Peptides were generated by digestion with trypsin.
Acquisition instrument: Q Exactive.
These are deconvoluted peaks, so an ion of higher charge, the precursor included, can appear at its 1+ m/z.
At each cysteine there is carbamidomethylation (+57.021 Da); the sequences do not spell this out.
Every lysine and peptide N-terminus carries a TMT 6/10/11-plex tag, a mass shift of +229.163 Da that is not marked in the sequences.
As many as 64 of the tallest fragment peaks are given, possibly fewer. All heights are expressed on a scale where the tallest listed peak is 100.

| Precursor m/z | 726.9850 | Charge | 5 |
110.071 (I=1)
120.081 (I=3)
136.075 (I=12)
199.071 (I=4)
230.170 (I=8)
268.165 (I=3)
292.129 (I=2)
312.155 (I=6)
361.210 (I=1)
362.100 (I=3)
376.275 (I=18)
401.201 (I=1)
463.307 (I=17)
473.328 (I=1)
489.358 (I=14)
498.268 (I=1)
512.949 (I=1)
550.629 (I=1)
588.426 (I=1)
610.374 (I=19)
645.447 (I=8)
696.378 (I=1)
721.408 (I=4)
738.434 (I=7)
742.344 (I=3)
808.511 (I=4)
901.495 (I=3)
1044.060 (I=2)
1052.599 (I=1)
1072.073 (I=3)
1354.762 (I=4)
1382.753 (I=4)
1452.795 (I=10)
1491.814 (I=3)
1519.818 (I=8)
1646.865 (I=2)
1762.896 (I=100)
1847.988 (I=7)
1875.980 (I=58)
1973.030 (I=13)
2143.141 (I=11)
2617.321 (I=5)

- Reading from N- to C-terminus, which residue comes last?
  The residue is lysine (K).

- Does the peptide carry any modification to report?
  No, none.

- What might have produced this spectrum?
  1) MHAAYIRPGGVHQDLPLGLMDDIYQFSK (prob. 0.99)

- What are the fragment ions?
  1762.90 (b14), 1875.98 (b15), 610.37 (y3), 376.28 (y1), 463.31 (y2), 1973.03 (b16), 136.08 (Imm-Y), 2143.14 (b18), 230.17 (tag ion), 1519.82 (b12), 1847.99 (a15), 738.43 (y4), 2617.32 (b22), 721.41 (y4-17), 1382.75 (b11), 1354.76 (a11), 901.50 (y5), 120.08 (Imm-F), 362.10 (internal MDD), 268.17 (internal PLG), 1072.07 (b18^2), 1491.81 (a12), 292.13 (internal YQ), 110.07 (Imm-H), 361.21 (b1), 498.27 (b2)